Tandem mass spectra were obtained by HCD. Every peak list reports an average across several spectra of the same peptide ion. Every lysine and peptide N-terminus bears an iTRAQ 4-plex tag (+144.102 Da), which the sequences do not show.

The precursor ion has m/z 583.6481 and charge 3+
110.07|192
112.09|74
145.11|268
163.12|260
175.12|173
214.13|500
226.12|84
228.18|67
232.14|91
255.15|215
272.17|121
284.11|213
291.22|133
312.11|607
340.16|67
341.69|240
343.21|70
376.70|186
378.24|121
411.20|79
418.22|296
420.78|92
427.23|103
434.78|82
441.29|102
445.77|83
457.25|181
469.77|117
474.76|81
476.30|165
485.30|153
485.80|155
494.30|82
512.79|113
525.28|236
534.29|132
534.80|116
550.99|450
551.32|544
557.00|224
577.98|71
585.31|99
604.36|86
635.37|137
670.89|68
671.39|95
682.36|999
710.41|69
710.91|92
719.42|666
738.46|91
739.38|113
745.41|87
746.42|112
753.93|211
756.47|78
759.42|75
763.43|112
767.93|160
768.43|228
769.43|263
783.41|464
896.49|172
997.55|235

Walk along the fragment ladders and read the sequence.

The precursor at m/z 583.6481 with charge 3+ has a neutral mass of 1747.922 Da.

Beginning at water plus a proton (19.018), read the y ions from the C-terminus:
y1 175.12: +156.10 = R
y2 272.17: +97.05 = P
y3 343.21: +71.04 = A
y4 457.25: +114.04 = N
y5 585.31: +128.06 = Q
y6 682.36: +97.05 = P
y7 783.41: +101.05 = T
y8 896.49: +113.08 = L/I
y9 997.55: +101.06 = T
From the final y ion to the full peptide (MH+): 751.38 = a gap, not read here

Sequence with mass gaps: <751.38>TLTPQNAPR. L is written for L/I.

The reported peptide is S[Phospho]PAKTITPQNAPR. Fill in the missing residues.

751.38 = [iTRAQ4plex]-S[Phospho]PAK[iTRAQ4plex] (calculated 751.387)
The peptide's calculated mass is 1747.923 Da.

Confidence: confident
Fragment assignments:
ion	m/z
imm R-NH3	112.09
tag ion	145.11
y1+	175.12
internal PQ	226.12
y2-NH3+	255.15
y2+	272.17
a1+	284.11
b1+	312.11
internal PQN	340.16
y6++	341.69
y3+	343.21
b4++	376.70
b5-H3PO4++	378.24
internal PQNA	411.20
b5-H2O++	418.22
b5++	427.23
b6-H3PO4++	434.78
internal PAK	441.29
y4+	457.25
b6-H2O++	474.76
b7-H3PO4++	485.30
b7-H3PO4++ M+1	485.80
b7-H2O++	525.28
b7++	534.29
b7++ M+1	534.80
precursor-H3PO4+++	550.99
precursor-H3PO4+++ M+1	551.32
y5+	585.31
y10++	635.37
y6+	682.36
y12-H2O++	710.41
y12-NH3++	710.91
y12++	719.42
b11++	739.38
internal PAKTIT	756.47
y7+	783.41
y8+	896.49
y9+	997.55